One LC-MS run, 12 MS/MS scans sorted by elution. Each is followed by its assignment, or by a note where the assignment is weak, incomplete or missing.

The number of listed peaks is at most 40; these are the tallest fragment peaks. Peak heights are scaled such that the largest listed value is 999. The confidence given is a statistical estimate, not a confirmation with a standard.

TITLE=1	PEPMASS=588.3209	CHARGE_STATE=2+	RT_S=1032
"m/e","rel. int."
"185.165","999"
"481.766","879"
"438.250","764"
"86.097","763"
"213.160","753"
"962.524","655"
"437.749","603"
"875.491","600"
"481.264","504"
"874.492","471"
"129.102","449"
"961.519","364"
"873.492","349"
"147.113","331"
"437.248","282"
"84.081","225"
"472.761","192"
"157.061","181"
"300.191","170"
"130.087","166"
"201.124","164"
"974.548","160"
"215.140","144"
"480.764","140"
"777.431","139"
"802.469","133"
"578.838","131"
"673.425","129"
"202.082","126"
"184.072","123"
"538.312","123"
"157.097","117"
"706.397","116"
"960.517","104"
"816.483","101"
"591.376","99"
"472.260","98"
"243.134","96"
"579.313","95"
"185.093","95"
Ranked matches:
#1 GSGTAEVELK(+57.02)K: 50%
#2 GSGTAEVE(+57.02)LKK: 20%
Same sequence; the site is what is uncertain.
Interpreted peaks (top candidate): 84.081: imm K-NH3, 86.097: imm L/I, 129.102: y1-H2O, 130.087: y1-NH3, 147.113: y1, 184.072: b3-H2O, 202.082: b3, 437.248: y7²⁺, 579.313: precursor-H2O²⁺, 673.425: y5, 802.469: y6, 873.492: y7, 974.548: y8

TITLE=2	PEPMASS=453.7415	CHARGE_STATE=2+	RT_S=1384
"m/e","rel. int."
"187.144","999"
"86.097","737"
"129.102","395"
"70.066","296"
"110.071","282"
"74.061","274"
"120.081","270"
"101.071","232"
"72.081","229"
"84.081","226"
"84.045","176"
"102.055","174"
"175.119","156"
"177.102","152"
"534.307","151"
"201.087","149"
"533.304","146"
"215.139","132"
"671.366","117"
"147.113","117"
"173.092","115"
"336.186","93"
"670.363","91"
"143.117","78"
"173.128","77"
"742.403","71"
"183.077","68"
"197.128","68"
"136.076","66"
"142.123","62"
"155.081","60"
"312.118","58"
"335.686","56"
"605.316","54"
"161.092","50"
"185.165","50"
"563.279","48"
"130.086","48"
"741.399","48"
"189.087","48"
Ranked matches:
#1 TSIEEVTK: 60%
Interpreted peaks: 72.081: imm V, 74.061: a1, 84.045: imm E-H2O, 84.081: imm K-NH3, 86.097: imm L/I, 102.055: imm E, 129.102: y1-H2O, 130.086: y1-NH3, 147.113: y1, 161.092: a2, 189.087: b2, 605.316: y5

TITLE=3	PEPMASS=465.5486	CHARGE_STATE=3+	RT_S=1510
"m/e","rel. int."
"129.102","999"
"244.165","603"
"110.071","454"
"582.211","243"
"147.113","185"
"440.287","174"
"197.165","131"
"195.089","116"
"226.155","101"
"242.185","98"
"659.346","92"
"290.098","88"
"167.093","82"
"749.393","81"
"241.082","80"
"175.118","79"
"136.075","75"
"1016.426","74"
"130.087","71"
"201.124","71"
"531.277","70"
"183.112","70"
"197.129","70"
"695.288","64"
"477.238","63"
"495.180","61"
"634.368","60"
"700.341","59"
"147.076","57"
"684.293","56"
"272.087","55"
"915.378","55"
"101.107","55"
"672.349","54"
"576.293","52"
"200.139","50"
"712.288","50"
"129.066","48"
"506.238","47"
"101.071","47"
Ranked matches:
#1 LAGHTGYLSC(+57.02)C(+57.02)R: 99%
Mods: carbamidomethylation on C10 and carbamidomethylation on C11
Chemical formula: C57H91N19O18S2
Bond coverage: 6 of 11
Interpreted peaks: 110.071: imm H, 136.075: imm Y, 175.118: y1, 495.180: y3, 582.211: y4, 672.349: a7, 695.288: y5, 700.341: b7, 915.378: y7, 1016.426: y8

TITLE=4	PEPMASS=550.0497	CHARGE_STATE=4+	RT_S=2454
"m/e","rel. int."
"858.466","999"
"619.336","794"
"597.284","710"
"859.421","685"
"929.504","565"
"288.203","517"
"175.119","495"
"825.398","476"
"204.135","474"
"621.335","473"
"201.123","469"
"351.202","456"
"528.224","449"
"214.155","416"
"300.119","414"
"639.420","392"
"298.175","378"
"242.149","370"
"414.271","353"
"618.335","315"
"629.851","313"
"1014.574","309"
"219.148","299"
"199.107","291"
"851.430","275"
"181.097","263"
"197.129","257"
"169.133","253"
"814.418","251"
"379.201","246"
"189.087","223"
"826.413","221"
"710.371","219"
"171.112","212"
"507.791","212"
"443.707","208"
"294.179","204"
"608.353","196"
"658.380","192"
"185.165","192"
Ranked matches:
#1 TPVPSDIDISRSC(+57.02)KPKPIGK isolated at M+2: 90%
Mods: carbamidomethylation on C13
Chemical formula: C95H163N27O30S
Bond coverage: 9 of 19
Interpreted peaks: 171.112: a2, 181.097: b2-H2O, 199.107: b2, 204.135: y2, 294.179: int. PVP, 298.175: b3, 300.119: int. PSD, 414.271: y4, 507.791: y9²⁺, 597.284: b6, 639.420: y6, 710.371: b7, 825.398: b8, 1014.574: y9

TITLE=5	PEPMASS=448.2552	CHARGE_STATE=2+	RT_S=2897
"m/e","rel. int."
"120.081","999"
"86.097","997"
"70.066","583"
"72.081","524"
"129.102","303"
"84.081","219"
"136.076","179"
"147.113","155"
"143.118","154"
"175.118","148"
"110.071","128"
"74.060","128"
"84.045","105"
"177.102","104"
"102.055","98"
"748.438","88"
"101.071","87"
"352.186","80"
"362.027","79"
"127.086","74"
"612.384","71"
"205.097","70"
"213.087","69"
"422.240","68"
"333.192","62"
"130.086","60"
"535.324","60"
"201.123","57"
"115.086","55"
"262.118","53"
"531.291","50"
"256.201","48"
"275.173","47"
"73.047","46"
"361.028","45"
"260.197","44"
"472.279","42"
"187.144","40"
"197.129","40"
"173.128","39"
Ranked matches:
#1 FGGVIFQK: 95%
Mods: none
Chemical formula: C44H66N10O10
Bond coverage: 7 of 7
Interpreted peaks: 72.081: imm V, 84.045: imm Q-NH3, 84.081: imm K-NH3, 86.097: imm L/I, 101.071: imm Q, 120.081: imm F, 129.102: y1-H2O, 130.086: y1-NH3, 147.113: y1, 177.102: a2, 205.097: b2, 262.118: b3, 275.173: y2, 422.240: y3, 535.324: y4, 748.438: y7

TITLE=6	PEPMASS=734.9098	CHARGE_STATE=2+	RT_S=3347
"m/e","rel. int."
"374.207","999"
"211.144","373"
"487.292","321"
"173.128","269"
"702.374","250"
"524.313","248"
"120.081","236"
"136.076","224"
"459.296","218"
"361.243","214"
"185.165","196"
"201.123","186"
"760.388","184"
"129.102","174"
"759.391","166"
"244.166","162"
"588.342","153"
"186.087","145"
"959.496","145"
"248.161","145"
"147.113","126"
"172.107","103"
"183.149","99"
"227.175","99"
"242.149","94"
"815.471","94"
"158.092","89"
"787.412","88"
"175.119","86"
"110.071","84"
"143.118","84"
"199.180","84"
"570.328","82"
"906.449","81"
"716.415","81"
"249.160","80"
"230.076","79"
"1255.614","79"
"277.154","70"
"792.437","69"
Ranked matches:
#1 (+57.02)-GALQNIIPASTGAAK: 35%
Interpreted peaks: 129.102: y1-H2O, 147.113: y1, 158.092: a2, 186.087: b2, 201.123: y2-NH3, 702.374: y8, 815.471: y9

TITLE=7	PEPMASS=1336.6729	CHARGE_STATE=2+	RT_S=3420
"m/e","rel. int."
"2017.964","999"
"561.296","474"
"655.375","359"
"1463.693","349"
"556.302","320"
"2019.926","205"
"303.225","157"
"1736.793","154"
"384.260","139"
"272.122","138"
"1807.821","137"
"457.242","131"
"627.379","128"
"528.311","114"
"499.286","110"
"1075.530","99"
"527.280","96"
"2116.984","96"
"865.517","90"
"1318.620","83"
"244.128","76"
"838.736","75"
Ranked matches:
#1 (+57.02)-VDKGVVPLAGTDGETTTQGLDGLSER: 40%
Interpreted peaks: 244.128: a2, 272.122: b2, 384.260: int. KGVV, 457.242: b4, 528.311: a5, 556.302: b5, 561.296: y5, 627.379: a6, 655.375: b6, 865.517: b8, 1075.530: y10, 1463.693: y14, 1736.793: y17, 1807.821: y18, 2017.964: y20

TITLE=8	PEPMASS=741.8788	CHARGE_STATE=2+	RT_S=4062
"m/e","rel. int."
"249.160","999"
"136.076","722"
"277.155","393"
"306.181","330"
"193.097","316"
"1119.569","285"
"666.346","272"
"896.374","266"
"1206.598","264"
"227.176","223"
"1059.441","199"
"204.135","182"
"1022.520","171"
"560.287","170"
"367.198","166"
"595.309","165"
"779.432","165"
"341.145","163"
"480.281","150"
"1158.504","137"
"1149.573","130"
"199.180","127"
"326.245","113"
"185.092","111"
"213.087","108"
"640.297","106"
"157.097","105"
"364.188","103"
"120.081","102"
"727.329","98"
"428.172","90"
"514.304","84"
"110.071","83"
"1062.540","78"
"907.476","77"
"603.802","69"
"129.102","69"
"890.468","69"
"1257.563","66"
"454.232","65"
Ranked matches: not identified

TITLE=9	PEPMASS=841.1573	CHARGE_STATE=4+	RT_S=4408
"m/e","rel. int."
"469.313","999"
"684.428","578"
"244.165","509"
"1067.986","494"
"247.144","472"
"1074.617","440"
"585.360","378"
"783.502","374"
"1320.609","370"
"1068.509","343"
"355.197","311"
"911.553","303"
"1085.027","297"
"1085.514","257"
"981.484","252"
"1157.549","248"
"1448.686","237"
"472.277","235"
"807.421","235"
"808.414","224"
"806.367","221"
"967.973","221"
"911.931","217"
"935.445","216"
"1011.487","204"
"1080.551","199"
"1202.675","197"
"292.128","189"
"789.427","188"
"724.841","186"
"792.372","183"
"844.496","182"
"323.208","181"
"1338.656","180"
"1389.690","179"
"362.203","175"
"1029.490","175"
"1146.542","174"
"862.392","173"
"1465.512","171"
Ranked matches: unknown

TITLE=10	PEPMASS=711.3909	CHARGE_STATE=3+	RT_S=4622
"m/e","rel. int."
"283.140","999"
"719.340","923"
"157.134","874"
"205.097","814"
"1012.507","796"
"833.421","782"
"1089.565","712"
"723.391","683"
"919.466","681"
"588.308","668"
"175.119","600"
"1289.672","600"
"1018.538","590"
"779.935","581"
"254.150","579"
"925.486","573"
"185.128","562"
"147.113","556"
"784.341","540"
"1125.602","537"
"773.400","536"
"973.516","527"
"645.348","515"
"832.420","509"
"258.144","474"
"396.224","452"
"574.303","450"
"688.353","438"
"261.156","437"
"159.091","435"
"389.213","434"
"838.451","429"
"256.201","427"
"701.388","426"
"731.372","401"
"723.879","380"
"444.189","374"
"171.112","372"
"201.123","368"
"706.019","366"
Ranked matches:
#1 FGANAILGVSLAVC(+57.02)K(+57.02)AGAVEK: 35%
Interpreted peaks: 147.113: y1, 205.097: b2, 258.144: y2-H2O, 444.189: b5-NH3, 574.303: b6, 645.348: y12²⁺, 723.391: y14²⁺, 779.935: b15²⁺, 919.466: y8, 1018.538: y9, 1089.565: y10, 1289.672: y12

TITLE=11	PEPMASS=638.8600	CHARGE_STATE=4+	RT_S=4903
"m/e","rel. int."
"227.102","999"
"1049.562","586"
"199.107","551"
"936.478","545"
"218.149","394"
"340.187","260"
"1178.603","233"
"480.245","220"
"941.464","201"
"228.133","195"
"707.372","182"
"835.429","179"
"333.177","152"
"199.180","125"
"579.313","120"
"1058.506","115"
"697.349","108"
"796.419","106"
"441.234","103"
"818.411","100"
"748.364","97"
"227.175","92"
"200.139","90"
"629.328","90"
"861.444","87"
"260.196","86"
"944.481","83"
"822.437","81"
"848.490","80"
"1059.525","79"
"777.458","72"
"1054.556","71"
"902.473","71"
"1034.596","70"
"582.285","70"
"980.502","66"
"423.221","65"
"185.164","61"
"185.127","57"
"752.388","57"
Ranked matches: unknown

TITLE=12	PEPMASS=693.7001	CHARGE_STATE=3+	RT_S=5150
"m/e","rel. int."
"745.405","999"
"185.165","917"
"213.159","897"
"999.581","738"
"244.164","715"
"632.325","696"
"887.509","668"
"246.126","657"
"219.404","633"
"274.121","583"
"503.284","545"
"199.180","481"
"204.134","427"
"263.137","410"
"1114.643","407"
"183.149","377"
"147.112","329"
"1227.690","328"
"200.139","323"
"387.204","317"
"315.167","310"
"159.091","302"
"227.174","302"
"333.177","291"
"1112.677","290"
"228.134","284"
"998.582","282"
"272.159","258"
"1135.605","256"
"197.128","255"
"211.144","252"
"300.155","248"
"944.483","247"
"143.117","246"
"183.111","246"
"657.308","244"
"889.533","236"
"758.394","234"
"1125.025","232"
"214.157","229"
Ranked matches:
#1 VLFPGNSTQYNILEGLE(+57.02)K: 25%
#2 VLFPGNSTQYNILEGLEK(+57.02): 15%
Same sequence; the site is what is uncertain.
Interpreted peaks (top candidate): 147.112: y1, 185.165: a2, 213.159: b2, 300.155: int. LEG, 315.167: y2-H2O, 333.177: y2, 503.284: y4, 632.325: y5, 745.405: y6, 944.483: b9, 1135.605: y9

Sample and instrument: The sample was sourced from Homo sapiens. The sample: material: medulla oblongata; clinical group: normal. Enzyme: trypsin. The peptide ions were fragmented by HCD; the mass spectrometer was Q Exactive HF.